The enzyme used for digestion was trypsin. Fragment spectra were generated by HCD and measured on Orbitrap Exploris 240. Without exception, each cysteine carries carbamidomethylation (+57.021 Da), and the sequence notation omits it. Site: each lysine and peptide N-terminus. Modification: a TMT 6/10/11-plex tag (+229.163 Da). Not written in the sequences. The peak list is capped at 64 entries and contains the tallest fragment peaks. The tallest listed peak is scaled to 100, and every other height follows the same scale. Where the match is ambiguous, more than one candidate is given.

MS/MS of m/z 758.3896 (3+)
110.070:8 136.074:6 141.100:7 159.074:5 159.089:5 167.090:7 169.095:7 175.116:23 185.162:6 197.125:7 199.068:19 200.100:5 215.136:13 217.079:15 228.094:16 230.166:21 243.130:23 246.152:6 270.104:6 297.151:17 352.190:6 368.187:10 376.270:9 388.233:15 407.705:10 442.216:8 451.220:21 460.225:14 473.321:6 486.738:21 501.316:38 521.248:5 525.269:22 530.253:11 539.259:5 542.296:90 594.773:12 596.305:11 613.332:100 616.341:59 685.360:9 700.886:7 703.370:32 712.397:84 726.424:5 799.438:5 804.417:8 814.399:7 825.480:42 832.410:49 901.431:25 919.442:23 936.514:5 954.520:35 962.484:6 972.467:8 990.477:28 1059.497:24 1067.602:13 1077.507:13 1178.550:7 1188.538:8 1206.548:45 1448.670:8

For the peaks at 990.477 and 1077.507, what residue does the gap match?
Taking the difference yields 87.030, in agreement with serine (S), residue mass 87.032.

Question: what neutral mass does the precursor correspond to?
Neutral mass = 3 × (m/z − 1.00728) = 2272.147 Da.

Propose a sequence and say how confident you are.
SALN(deam)SESASELELVAPAQAR
Assignment confidence: 99%

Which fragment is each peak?
141.100: AP-CO internal | 159.074: SA internal | 169.095: AP internal | 175.116: y1 | 199.068: SE-H2O internal | 200.100: AQ internal | 215.136: EL-CO internal | 217.079: SE internal | 230.166: tag ion | 243.130: EL internal | 246.152: y2 | 297.151: PAQ internal | 368.187: APAQ internal | 388.233: b2 | 473.321: a3 | 501.316: b3 | 525.269: y5-NH3 | 542.296: y5 | 596.305: y6-NH3 | 613.332: y6 | 616.341: b4 | 685.360: b5-H2O | 703.370: b5 | 712.397: y7 | 804.417: a6 | 814.399: b6-H2O | 825.480: y8 | 832.410: b6 | 901.431: b7-H2O | 919.442: b7 | 936.514: y9-H2O | 954.520: y9 | 962.484: a8 | 972.467: b8-H2O | 990.477: b8 | 1059.497: b9-H2O | 1067.602: y10 | 1077.507: b9 | 1178.550: a10 | 1188.538: b10-H2O | 1206.548: b10 | 1448.670: b12

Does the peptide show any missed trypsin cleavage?
No missed sites.

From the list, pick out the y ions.
y1, y2, y5, y6, y7, y8, y9 and y10.

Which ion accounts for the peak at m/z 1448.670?
The signal at m/z 1448.670 corresponds to b12, namely the first 12 residues (SALNSESASELE), charge 1+.